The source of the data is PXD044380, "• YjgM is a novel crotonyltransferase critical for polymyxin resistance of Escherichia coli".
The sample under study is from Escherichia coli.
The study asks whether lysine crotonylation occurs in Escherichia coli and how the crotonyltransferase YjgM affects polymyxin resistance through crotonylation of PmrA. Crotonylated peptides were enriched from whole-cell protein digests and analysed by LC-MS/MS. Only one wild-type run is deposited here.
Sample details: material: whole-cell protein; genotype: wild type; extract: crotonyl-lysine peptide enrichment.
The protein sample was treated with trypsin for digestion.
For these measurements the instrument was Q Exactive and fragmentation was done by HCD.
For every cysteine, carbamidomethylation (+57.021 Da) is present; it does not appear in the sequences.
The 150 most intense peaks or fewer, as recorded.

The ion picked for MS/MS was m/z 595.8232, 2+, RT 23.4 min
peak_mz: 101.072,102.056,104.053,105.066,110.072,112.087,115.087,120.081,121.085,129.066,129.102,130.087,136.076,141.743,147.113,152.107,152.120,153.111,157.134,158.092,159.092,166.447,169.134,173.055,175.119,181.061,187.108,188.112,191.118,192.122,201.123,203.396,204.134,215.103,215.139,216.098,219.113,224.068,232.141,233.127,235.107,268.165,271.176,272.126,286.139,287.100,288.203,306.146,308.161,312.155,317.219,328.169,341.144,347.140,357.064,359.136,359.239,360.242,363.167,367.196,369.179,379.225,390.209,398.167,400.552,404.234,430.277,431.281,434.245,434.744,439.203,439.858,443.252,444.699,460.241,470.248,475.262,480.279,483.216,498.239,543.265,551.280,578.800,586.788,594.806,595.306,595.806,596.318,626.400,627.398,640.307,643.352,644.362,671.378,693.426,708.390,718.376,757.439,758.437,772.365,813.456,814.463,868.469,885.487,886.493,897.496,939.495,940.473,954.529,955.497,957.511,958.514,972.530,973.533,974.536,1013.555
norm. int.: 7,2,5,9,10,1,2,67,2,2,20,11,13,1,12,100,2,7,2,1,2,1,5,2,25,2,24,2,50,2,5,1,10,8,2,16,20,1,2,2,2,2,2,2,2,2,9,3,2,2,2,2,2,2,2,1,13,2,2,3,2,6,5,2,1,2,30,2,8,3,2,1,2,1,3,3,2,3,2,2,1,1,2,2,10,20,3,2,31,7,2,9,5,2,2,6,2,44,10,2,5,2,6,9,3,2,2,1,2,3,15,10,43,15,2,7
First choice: AFSQMK(cr)AAIR, near certain, 99%
Modifications: crotonylation on K6
Backbone bonds with an ion: 8 of 9
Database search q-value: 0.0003
Organism: Escherichia coli
Measured neutral mass: 1189.632 Da
Peak assignments:
175.119: y1
288.203: y2
359.239: y3
430.277: y4
626.400: y5
757.439: y6
379.225: y6^2
885.487: y7
443.252: y7^2
972.530: y8
219.113: b2
306.146: b3
158.092: y1-NH3
271.176: y2-NH3
868.469: y7-NH3
954.529: y8-H2O
955.497: y8-NH3
191.118: a2
216.098: int SQ
235.107: int FS
268.165: int K(cr)A
328.169: int MK(cr)
347.140: int SQM
363.167: int FSQ
101.072: Q immonium
104.053: M immonium
112.087: R-NH3 immonium
120.081: F immonium
121.085: F immonium+i
192.122: a2+i
360.242: y3+i
431.281: y4+i
627.398: y5+i
758.437: y6+i
886.493: y7+i
973.533: y8+i
974.536: y8+2i